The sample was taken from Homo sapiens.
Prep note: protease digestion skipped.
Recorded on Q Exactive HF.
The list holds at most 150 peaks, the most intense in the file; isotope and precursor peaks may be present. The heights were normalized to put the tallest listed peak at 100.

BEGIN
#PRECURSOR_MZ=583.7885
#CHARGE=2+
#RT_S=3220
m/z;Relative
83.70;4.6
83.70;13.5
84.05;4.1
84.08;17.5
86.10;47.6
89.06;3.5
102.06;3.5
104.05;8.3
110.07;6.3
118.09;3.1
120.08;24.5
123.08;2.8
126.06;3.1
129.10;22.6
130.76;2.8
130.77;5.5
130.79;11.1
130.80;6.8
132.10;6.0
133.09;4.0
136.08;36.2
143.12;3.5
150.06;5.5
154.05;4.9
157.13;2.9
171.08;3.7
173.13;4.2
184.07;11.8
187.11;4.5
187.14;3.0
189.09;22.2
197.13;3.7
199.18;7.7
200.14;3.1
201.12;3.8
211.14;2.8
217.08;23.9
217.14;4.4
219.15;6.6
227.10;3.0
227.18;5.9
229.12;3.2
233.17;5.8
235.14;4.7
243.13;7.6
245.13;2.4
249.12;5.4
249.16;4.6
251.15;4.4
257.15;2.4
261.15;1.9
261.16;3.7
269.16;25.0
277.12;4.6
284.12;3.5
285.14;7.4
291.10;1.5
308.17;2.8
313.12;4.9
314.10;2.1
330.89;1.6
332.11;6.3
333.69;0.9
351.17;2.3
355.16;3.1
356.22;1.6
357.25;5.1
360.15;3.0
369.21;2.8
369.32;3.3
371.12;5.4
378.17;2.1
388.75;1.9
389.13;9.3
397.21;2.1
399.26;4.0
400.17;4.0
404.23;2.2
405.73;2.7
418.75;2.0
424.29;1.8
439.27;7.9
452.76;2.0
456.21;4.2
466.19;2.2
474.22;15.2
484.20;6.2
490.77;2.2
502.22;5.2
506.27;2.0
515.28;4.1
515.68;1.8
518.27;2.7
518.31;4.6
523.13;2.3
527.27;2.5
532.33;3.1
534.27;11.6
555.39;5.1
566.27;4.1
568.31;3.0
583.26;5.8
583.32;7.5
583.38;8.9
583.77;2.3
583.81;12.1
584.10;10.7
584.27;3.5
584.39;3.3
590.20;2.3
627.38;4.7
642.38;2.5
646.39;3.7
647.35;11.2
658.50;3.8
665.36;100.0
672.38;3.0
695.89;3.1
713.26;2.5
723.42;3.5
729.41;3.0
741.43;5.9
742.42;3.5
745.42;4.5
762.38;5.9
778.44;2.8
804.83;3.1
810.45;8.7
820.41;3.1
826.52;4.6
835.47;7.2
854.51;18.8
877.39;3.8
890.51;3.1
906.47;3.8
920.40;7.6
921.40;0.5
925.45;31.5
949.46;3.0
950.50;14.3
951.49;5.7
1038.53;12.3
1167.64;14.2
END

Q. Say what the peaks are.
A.
- y1 +L, 132.10
- y2 +H, 269.16
- y4 +GI, 439.27
- y5 +E, 568.31
- y6 +P, 665.36
- y8 +GL, 835.47
- y9 +D, 950.50
- b2 +SE, 217.08
- b3 +D, 332.11
- b4 +G, 389.13
- b5 +L, 502.22
- y2-H2O, 251.15
- y6-H2O, 647.35
- b3-H2O, 314.10
- b4-H2O, 371.12
- b5-H2O, 484.20
- a2, 189.09
- a5, 474.22
- internal PEG, 284.12
- internal GIH, 308.17
- internal GLPE, 397.21
- internal PEGIH, 534.27
- imm E-H2O, 84.05
- imm L/I, 86.10
- imm E, 102.06
- imm H, 110.07

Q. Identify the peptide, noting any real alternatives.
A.
#1 SEDGLPEGIHL (99%)
Probable co-eluting peptide: KLYDDMIRL/2 at m/z 583.81, with y4 532.33, y6 762.38, y7 925.45, y8 1038.53